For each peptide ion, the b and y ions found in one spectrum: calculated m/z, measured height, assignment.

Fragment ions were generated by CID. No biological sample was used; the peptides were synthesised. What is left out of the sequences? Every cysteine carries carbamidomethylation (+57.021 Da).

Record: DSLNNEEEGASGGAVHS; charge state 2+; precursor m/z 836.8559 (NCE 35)
243.109 39 <y2>
316.150 13 <b3>
342.177 66 <y3>
343.167 11 <y8++>
413.214 69 <y4>
430.193 46 <b4>
436.199 1 <y10++>
470.236 111 <y5>
500.720 17 <y11++>
527.257 479 <y6>
544.236 63 <b5>
565.241 5 <y12++>
614.289 999 <y7>
622.263 18 <y13++>
673.279 174 <b6>
679.284 190 <y14++>
685.326 182 <y8>
735.826 338 <y15++>
742.348 871 <y9>
779.342 144 <y16++>
784.335 372 <b16++>
802.321 142 <b7>
871.390 550 <y10>
931.364 165 <b8>
988.385 65 <b9>
1000.433 631 <y11>
1059.422 374 <b10>
1129.476 359 <y12>
1146.455 184 <b11>
1203.476 37 <b12>
1243.519 289 <y13>
1260.497 42 <b13>
1331.535 46 <b14>
1357.562 141 <y14>
1430.603 92 <b15>
1470.646 6 <y15>

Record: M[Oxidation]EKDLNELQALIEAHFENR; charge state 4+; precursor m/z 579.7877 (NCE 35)
175.119 1 <y1>
203.094 1 <b3++>
258.461 1 <y6+++>
277.085 6 <b2>
283.140 1 <y4++>
289.162 13 <y2>
301.475 1 <y7+++>
339.170 3 <y8+++>
351.670 15 <y5++>
374.171 17 <b6++>
376.865 5 <y9+++>
387.188 36 <y6++>
400.544 3 <y10+++>
405.180 5 <b3>
418.204 7 <y3>
438.692 274 <b7++>
443.230 100 <y11+++>
451.709 42 <y7++>
520.207 8 <b4>
561.953 14 <y14+++>
564.793 357 <y9++>
565.273 357 <y4>
584.626 1 <b15+++>
594.782 79 <b10++>
599.648 7 <y15+++>
633.291 21 <b5>
633.649 21 <b16+++>
637.990 5 <y16+++>
651.324 54 <b11++>
664.341 999 <y11++>
676.663 2 <b17+++>
680.688 18 <y17+++>
702.332 13 <y5>
707.866 8 <b12++>
714.677 3 <b18+++>
720.883 171 <y12++>
723.703 8 <y18+++>
747.334 25 <b6>
772.387 10 <b13++>
773.369 12 <y6>
785.405 56 <y13++>
807.906 2 <b14++>
842.426 7 <y14++>
876.377 137 <b7>
876.435 137 <b15++>
902.411 8 <y7>
949.969 1 <b16++>
956.482 1 <y16++>
989.461 40 <b8>
1014.491 1 <b17++>
1015.496 3 <y8>
1071.512 1 <b18++>
1117.519 1 <b9>
1128.580 1 <y9>
1188.557 1 <b10>
1199.617 1 <y10>
1301.641 1 <b11>

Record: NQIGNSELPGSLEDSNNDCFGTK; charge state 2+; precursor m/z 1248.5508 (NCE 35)
356.193 7 <b3>
413.214 4 <b4>
452.250 15 <y4>
527.257 14 <b5>
612.281 46 <y5>
614.289 15 <b6>
727.308 35 <y6>
743.332 26 <b7>
772.320 2 <y14++>
820.846 30 <y15++>
841.351 19 <y7>
856.416 118 <b8>
877.388 22 <y16++>
953.469 6 <b9>
955.394 30 <y8>
985.426 2 <y18++>
1010.490 26 <b10>
1042.426 133 <y9>
1042.447 133 <y19++>
1070.958 30 <y20++>
1097.522 20 <b11>
1127.500 143 <y21++>
1157.453 101 <y10>
1191.529 18 <y22++>
1210.606 40 <b12>
1286.495 98 <y11>
1339.649 37 <b13>
1399.579 64 <y12>
1454.676 52 <b14>
1486.611 29 <y13>
1541.708 9 <b15>
1543.633 32 <y14>
1640.686 999 <y15>
1655.751 9 <b16>
1753.770 113 <y16>
1769.794 7 <b17>
1882.812 21 <y17>
1884.821 28 <b18>
1969.844 25 <y18>

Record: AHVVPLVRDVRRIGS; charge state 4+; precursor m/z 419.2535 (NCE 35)
163.071 1 <y2>
204.124 1 <b4++>
209.103 58 <b2>
216.632 1 <y4++>
252.650 1 <b5++>
268.156 1 <y7+++>
276.155 1 <y3>
291.520 2 <b8+++>
294.682 1 <y5++>
308.172 38 <b3>
309.192 5 <b6++>
320.190 1 <y8+++>
329.863 1 <b9+++>
344.217 999 <y6++>
353.212 1 <y9+++>
358.726 1 <b7++>
390.907 1 <y10+++>
401.730 36 <y7++>
407.240 18 <b4>
423.258 5 <y11+++>
432.257 1 <y4>
436.777 1 <b8++>
456.281 20 <y12+++>
466.953 1 <b12+++>
479.781 1 <y8++>
494.290 839 <b9++>
504.293 1 <b5>
504.648 1 <b13+++>
523.655 1 <b14+++>
529.315 2 <y9++>
534.990 5 <y14+++>
617.377 1 <b6>
621.875 1 <b11++>
634.383 7 <y11++>
683.917 1 <y12++>
687.426 1 <y6>
699.926 1 <b12++>
716.445 1 <b7>
733.452 1 <y13++>
958.554 1 <y8>
987.573 1 <b9>
1267.759 1 <y11>

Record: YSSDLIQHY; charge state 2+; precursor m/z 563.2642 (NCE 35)
182.081 60 <y1>
251.103 370 <b2>
319.140 518 <y2>
337.187 17 <y5++>
338.135 34 <b3>
438.217 60 <y7++>
447.199 311 <y3>
453.162 138 <b4>
472.727 268 <b8++>
481.733 38 <y8++>
566.246 5 <b5>
673.367 230 <y5>
679.330 183 <b6>
788.394 196 <y6>
807.388 59 <b7>
875.426 999 <y7>
944.447 113 <b8>
962.458 184 <y8>

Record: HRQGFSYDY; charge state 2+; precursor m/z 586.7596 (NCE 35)
182.081 11 <y1>
240.127 1 <b4++>
294.167 53 <b2>
297.108 41 <y2>
313.662 11 <b5++>
357.178 29 <b6++>
422.226 12 <b3>
438.709 86 <b7++>
460.171 19 <y3>
479.247 26 <b4>
496.223 999 <b8++>
518.230 1 <y8++>
547.203 14 <y4>
626.316 74 <b5>
694.272 6 <y5>
713.348 21 <b6>
751.293 3 <y6>
876.411 52 <b7>
879.352 22 <y7>
991.438 30 <b8>
1035.453 25 <y8>

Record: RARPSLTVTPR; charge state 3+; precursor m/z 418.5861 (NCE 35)
114.576 1 <b2++>
175.119 390 <y1>
187.113 54 <y3++>
192.627 123 <b3++>
228.146 89 <b2>
236.648 45 <y4++>
241.153 35 <b4++>
272.172 243 <y2>
284.669 76 <b5++>
287.171 46 <y5++>
341.211 122 <b6++>
373.219 448 <y3>
384.247 266 <b3>
387.229 110 <y7++>
391.735 417 <b7++>
435.756 125 <y8++>
441.269 218 <b8++>
472.288 444 <y4>
481.299 65 <b4>
491.793 999 <b9++>
513.806 438 <y9++>
549.325 519 <y10++>
568.331 123 <b5>
573.336 486 <y5>
681.415 19 <b6>
686.420 96 <y6>
773.452 23 <y7>
782.463 16 <b7>
870.504 99 <y8>
982.579 2 <b9>

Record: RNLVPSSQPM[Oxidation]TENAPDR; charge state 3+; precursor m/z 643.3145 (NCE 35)
242.156 2 <b4++>
271.151 6 <b2>
290.146 4 <y2>
290.682 1 <b5++>
334.198 6 <b6++>
351.164 1 <y6++>
377.714 8 <b7++>
384.235 11 <b3>
387.199 117 <y3>
441.743 40 <b8++>
458.236 44 <y4>
475.206 4 <y8++>
483.304 387 <b4>
490.270 9 <b9++>
523.732 999 <y9++>
563.787 29 <b10++>
572.279 48 <y5>
580.357 9 <b5>
587.761 23 <y10++>
614.311 29 <b11++>
631.278 122 <y11++>
667.389 33 <b6>
674.794 2 <y12++>
678.832 41 <b12++>
701.321 21 <y6>
723.320 360 <y13++>
735.854 67 <b13++>
754.421 27 <b7>
771.372 223 <b14++>
772.854 19 <y14++>
802.369 40 <y7>
819.899 6 <b15++>
877.412 10 <b16++>
882.479 456 <b8>
886.418 1 <y16++>
949.404 11 <y8>
1046.457 219 <y9>
1126.567 3 <b10>
1174.516 1 <y10>
1227.615 1 <b11>
1348.580 1 <y12>
1445.633 1 <y13>

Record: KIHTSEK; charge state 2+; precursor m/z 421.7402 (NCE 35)
147.113 247 <y1>
240.650 96 <b4++>
242.186 169 <b2>
276.155 876 <y2>
348.687 139 <b6++>
379.245 477 <b3>
464.235 107 <y4>
480.293 28 <b4>
567.325 76 <b5>
601.294 801 <y5>
696.367 831 <b6>
714.378 999 <y6>

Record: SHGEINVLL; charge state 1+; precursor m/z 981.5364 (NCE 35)
282.120 1 <b3>
411.162 52 <b4>
458.297 2 <y4>
524.246 113 <b5>
638.289 129 <b6>
700.424 1 <y6>
737.358 911 <b7>
757.445 26 <y7>
850.442 999 <b8>
894.504 10 <y8>

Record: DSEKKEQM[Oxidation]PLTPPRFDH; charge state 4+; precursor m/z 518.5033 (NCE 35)
156.077 316 <y1>
192.096 6 <y4+++>
203.066 67 <b2>
209.590 6 <y3++>
224.447 7 <y5+++>
256.798 50 <y6+++>
271.104 18 <y2>
287.640 17 <y4++>
290.480 17 <y7+++>
294.653 31 <b5++>
328.175 39 <y8+++>
331.483 25 <b8+++>
332.109 49 <b3>
336.167 58 <y5++>
359.174 31 <b6++>
360.526 259 <y9+++>
363.834 34 <b9+++>
384.693 414 <y6++>
401.529 53 <b10+++>
409.538 288 <y10+++>
418.172 132 <y3>
423.204 44 <b7++>
435.211 428 <b11+++>
435.217 428 <y7++>
452.224 219 <y11+++>
467.562 57 <b12+++>
491.759 454 <y8++>
495.238 157 <y12+++>
537.936 239 <y13+++>
540.285 909 <y9++>
545.248 109 <b9++>
551.947 140 <b14+++>
580.635 394 <y14+++>
588.299 125 <b5>
600.970 119 <b15+++>
601.790 154 <b10++>
623.649 249 <y15+++>
639.312 999 <b16+++>
652.314 163 <b11++>
652.660 163 <y16+++>
671.326 212 <y5>
700.840 326 <b12++>
717.341 88 <b6>
742.354 34 <y12++>
749.366 80 <b13++>
768.379 596 <y6>
806.401 60 <y13++>
827.417 22 <b14++>
845.400 47 <b7>
869.426 259 <y7>
870.448 141 <y14++>
958.465 6 <b16++>
982.510 31 <y8>
992.435 29 <b8>
1079.563 18 <y9>
1089.488 1 <b9>
1303.620 5 <b11>

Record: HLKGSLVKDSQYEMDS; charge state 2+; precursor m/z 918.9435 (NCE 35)
352.117 10 <y3>
379.245 23 <b3>
432.277 1 <b8++>
436.267 7 <b4>
481.160 12 <y4>
489.790 8 <b9++>
523.299 9 <b5>
533.306 3 <b10++>
597.336 8 <b11++>
601.256 3 <y10++>
636.383 52 <b6>
644.223 34 <y5>
657.798 5 <y11++>
678.867 73 <b12++>
701.314 13 <y12++>
729.824 26 <y13++>
735.451 149 <b7>
743.388 270 <b13++>
772.282 16 <y6>
793.872 76 <y14++>
808.909 325 <b14++>
850.414 73 <y15++>
859.314 49 <y7>
863.546 102 <b8>
866.422 999 <b15++>

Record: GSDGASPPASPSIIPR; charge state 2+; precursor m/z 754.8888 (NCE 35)
260.088 8 <b3>
272.172 96 <y2>
317.109 3 <b4>
385.256 106 <y3>
388.146 46 <b5>
469.277 31 <y9++>
475.178 185 <b6>
498.340 10 <y4>
517.803 685 <y10++>
561.319 191 <y11++>
572.231 24 <b7>
585.372 10 <y5>
596.838 9 <y12++>
625.349 29 <y13++>
669.284 9 <b8>
682.425 246 <y6>
682.862 246 <y14++>
740.321 76 <b9>
769.457 132 <y7>
827.353 119 <b10>
840.494 19 <y8>
924.406 8 <b11>
937.547 112 <y9>
1011.438 14 <b12>
1034.599 999 <y10>
1121.631 230 <y11>
1124.522 91 <b13>
1192.668 11 <y12>
1237.606 137 <b14>
1249.690 3 <y13>
1334.659 5 <b15>
1364.717 5 <y14>
1451.749 1 <y15>